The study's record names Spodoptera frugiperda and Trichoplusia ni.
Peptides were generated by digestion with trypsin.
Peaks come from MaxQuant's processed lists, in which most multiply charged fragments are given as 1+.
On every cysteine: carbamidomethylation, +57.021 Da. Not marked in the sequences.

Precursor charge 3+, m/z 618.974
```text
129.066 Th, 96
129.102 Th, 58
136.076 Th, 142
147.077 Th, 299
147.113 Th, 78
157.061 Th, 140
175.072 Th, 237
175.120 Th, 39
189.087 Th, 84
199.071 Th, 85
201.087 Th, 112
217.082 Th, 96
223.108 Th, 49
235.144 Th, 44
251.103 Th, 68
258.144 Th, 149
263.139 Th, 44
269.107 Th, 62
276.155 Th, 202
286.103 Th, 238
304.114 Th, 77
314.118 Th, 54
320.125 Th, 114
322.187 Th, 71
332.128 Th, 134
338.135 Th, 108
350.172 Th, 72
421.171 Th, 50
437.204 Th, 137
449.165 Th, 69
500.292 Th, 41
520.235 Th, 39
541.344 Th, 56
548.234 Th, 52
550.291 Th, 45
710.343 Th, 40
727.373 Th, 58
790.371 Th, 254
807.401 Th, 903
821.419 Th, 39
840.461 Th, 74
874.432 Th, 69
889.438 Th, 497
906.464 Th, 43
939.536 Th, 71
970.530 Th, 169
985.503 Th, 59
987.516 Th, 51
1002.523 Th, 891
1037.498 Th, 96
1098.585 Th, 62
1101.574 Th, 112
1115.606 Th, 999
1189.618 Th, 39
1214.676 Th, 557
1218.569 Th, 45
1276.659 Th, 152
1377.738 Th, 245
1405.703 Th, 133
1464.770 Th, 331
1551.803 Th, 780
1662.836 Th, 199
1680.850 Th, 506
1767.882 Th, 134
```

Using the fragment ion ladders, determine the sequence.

The 3+ precursor ion, m/z 618.974, has neutral mass 1853.900 Da.

y ladder as read from the C-terminus, with water plus a proton (19.018) as the base:
y1 147.113: +128.095 = K
y2 276.155: +129.042 = E
y? 790.371: +514.216 = a gap (residues unknown)
y? 889.438: +99.067 = V
y? 1002.523: +113.085 = L/I
y? 1115.606: +113.083 = L/I
y? 1214.676: +99.070 = V
y? 1377.738: +163.062 = Y
y? 1464.770: +87.032 = S
y? 1551.803: +87.033 = S
y? 1680.850: +129.047 = E
y? 1767.882: +87.032 = S
From the last y ion to the intact peptide (MH+): 87.03 = S

b series, N-terminal end first, starting from the mass of a proton (1.007):
b2 175.072: +174.065 = possibly S + S
b3 304.114: +129.042 = E

Reading, N- to C-terminus: SSESSYVLLV<gap 514.216>EK (unresolved stretches are given as masses). Read L as L or I.

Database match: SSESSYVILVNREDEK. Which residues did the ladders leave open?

Gap 514.216 -> NRED (514.214)
The whole peptide comes to 1853.901 Da, against 1853.900 measured.

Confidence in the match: 99%
Peak identities:
y(9): 1115.606
y(8): 1002.523
y(13): 1551.803
y(10): 1214.676
y(14): 1680.850
y(7): 889.438
y(12): 1464.770
a(2): 147.077
y(6): 790.371
y(11): 1377.738
b(3)-H2O: 286.103
b(2): 175.072
y(2): 276.155
y(14)-H2O: 1662.836
y(2)-H2O: 258.144
imm(Y): 136.076
b(2)-H2O: 157.061
internal-SSYV: 437.204
y(15): 1767.882
internal-SSY-H2O: 320.125
internal-SSY: 338.135
internal-SE: 217.082
internal-SE-H2O: 199.071
internal-SE-CO: 189.087
y(1): 147.113
b(3): 304.114
internal-SYV: 350.172
internal-SY: 251.103
y(9)-NH3: 1098.585
y(8)-NH3: 985.503
y(1)-H2O: 129.102
internal-SY-CO: 223.108
internal-YV-CO: 235.144
internal-YV: 263.139